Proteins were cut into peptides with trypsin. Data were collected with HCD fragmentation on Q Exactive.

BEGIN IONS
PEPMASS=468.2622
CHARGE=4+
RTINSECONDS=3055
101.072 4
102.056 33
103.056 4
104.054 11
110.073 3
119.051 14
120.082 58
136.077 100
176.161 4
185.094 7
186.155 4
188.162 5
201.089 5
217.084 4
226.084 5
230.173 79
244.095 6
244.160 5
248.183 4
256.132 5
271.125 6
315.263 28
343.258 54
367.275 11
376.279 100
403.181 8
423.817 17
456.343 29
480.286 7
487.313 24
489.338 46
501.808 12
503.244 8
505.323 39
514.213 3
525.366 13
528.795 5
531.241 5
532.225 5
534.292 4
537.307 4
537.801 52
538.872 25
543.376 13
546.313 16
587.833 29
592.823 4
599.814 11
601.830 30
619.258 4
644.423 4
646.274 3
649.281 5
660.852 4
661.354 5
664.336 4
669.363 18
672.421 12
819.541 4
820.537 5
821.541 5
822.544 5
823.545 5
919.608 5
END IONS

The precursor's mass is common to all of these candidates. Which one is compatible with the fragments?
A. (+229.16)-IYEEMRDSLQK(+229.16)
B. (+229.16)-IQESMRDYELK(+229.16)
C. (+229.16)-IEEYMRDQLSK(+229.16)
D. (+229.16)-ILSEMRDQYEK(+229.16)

D, sequence (+229.16)-ILSEMRDQYEK(+229.16).

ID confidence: 99%
Peak labels:
- 101.072: Imm-Q
- 102.056: Imm-E
- 104.054: Imm-M
- 136.077: Imm-Y
- 217.084: int SE
- 230.173: intact tag
- 244.095: int DQ
- 244.160: y2-H2O²⁺
- 315.263: a1
- 343.258: b1
- 376.279: y1
- 403.181: int MRD
- 456.343: b2
- 480.286: b6²⁺
- 487.313: y2-H2O
- 505.323: y2
- 525.366: b3-H2O
- 528.795: b7-H2O²⁺
- 531.241: int MRDQ
- 532.225: int EMRD
- 534.292: y6²⁺
- 537.801: b7²⁺
- 543.376: b3
- 592.823: b8-H2O²⁺
- 599.814: y7²⁺
- 601.830: b8²⁺
- 644.423: a4
- 664.336: y8²⁺
- 672.421: b4